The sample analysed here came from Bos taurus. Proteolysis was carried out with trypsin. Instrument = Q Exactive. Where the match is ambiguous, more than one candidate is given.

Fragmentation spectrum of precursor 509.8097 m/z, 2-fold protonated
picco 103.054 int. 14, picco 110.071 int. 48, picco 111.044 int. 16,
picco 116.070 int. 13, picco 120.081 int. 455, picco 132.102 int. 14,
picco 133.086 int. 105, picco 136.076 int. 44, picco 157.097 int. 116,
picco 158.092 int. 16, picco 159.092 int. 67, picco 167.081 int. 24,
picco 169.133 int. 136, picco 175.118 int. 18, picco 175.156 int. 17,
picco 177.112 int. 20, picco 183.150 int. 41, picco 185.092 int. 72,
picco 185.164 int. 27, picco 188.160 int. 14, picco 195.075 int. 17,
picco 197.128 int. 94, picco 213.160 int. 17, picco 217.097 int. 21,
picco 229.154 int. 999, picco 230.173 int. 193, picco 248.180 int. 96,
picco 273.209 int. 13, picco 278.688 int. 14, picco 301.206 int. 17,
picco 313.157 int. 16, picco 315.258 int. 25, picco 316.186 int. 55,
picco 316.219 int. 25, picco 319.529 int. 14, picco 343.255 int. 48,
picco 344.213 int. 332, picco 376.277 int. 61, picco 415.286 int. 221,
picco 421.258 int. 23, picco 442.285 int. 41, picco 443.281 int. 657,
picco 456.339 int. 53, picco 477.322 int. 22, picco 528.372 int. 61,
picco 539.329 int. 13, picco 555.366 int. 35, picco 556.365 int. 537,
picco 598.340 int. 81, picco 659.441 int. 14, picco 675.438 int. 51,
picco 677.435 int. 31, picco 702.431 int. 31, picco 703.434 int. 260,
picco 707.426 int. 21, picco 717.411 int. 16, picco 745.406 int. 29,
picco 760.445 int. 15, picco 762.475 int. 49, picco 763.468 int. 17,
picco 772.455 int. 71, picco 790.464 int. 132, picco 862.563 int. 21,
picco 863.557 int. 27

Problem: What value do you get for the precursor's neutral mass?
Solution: Using (m/z − 1.00728) × 2, the mass is 1017.605 Da.

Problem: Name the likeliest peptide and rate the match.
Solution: [TMT6plex]-NVIFSPL (prob. 98%)

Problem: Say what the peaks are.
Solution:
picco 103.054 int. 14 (n/a), picco 110.071 int. 48 (n/a), picco 111.044 int. 16 (n/a),
picco 116.070 int. 13 (n/a), picco 120.081 int. 455 (Imm-F), picco 132.102 int. 14 (y1+),
picco 133.086 int. 105 (n/a), picco 136.076 int. 44 (n/a), picco 157.097 int. 116 (int. SP-CO),
picco 158.092 int. 16 (n/a), picco 159.092 int. 67 (n/a), picco 167.081 int. 24 (int. SP-H2O),
picco 169.133 int. 136 (n/a), picco 175.118 int. 18 (n/a), picco 175.156 int. 17 (n/a),
picco 177.112 int. 20 (n/a), picco 183.150 int. 41 (n/a), picco 185.092 int. 72 (int. SP),
picco 185.164 int. 27 (int. VI-CO), picco 188.160 int. 14 (n/a), picco 195.075 int. 17 (n/a),
picco 197.128 int. 94 (n/a), picco 213.160 int. 17 (int. VI), picco 217.097 int. 21 (n/a),
picco 229.154 int. 999 (y2+), picco 230.173 int. 193 (n/a), picco 248.180 int. 96 (n/a),
picco 273.209 int. 13 (n/a), picco 278.688 int. 14 (n/a), picco 301.206 int. 17 (n/a),
picco 313.157 int. 16 (n/a), picco 315.258 int. 25 (n/a), picco 316.186 int. 55 (y3+),
picco 316.219 int. 25 (a1+), picco 319.529 int. 14 (n/a), picco 343.255 int. 48 (n/a),
picco 344.213 int. 332 (b1+), picco 376.277 int. 61 (n/a), picco 415.286 int. 221 (a2+),
picco 421.258 int. 23 (n/a), picco 442.285 int. 41 (n/a), picco 443.281 int. 657 (b2+),
picco 456.339 int. 53 (n/a), picco 477.322 int. 22 (n/a), picco 528.372 int. 61 (a3+),
picco 539.329 int. 13 (n/a), picco 555.366 int. 35 (n/a), picco 556.365 int. 537 (b3+),
picco 598.340 int. 81 (n/a), picco 659.441 int. 14 (n/a), picco 675.438 int. 51 (a4+),
picco 677.435 int. 31 (n/a), picco 702.431 int. 31 (n/a), picco 703.434 int. 260 (b4+),
picco 707.426 int. 21 (n/a), picco 717.411 int. 16 (n/a), picco 745.406 int. 29 (n/a),
picco 760.445 int. 15 (n/a), picco 762.475 int. 49 (a5+), picco 763.468 int. 17 (n/a),
picco 772.455 int. 71 (b5-H2O+), picco 790.464 int. 132 (b5+), picco 862.563 int. 21 (n/a),
picco 863.557 int. 27 (n/a)

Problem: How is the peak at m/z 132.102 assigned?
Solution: At m/z 132.102 the ion is y1+, which denotes the last residue (L), charge 1+.